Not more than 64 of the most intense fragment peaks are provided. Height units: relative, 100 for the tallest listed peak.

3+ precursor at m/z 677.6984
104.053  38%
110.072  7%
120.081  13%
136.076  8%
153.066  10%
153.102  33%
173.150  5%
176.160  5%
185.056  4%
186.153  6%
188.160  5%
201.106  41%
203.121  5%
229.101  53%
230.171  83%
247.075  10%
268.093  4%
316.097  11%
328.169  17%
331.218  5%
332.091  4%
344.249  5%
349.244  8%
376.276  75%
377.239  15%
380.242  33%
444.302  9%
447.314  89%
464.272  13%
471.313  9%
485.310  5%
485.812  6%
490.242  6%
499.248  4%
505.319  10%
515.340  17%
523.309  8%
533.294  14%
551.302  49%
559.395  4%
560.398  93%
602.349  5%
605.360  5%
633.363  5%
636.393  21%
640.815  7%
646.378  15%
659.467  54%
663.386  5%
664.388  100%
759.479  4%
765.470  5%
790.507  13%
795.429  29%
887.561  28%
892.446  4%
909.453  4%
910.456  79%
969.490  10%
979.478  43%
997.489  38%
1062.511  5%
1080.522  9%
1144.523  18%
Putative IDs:
  [TMT6plex]-FSSLMDSM[Oxidation]PMVLAK[TMT6plex]	near certain, 99%
Modifications: a TMT 6/10/11-plex tag on the N-terminus, oxidation on M8 and a TMT 6/10/11-plex tag on K14 | Elemental formula: C84[13C]8H153N17[15N]2O25S3 | Monoisotopic mass: 2030.0656 Da | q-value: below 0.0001 | Source protein: Nebulin (Neb, A0A571BF58) | Residues: 2694-2707 | Organism: Mus musculus | Precursor neutral mass: 2030.073 Da | Order taken from the database: none
Peaks accounted for: imm. M (104.053) | imm. F (120.081) | PM-CO internal (201.106) | PM internal (229.101) | cleaved tag (230.171) | MD internal (247.075) | PMV internal (328.169) | a1 (349.244) | y1 (376.276) | b1 (377.239) | y2 (447.314) | b2 (464.272) | a3 (523.309) | b3-H2O (533.294) | b3 (551.302) | y3 (560.398) | a4 (636.393) | b4-H2O (646.378) | y4 (659.467) | b4 (664.388) | y5 (790.507) | b5 (795.429) | y6 (887.561) | b6-H2O (892.446) | b6 (910.456) | a7 (969.490) | b7-H2O (979.478) | b7 (997.489) | b8-CH4SO (1080.522) | b8 (1144.523)

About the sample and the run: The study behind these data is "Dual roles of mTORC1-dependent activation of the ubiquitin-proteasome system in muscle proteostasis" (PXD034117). Sample species: Mus musculus. Sample conditions: material: skeletal muscle. The enzyme used for digestion was trypsin. Run on Q Exactive HF.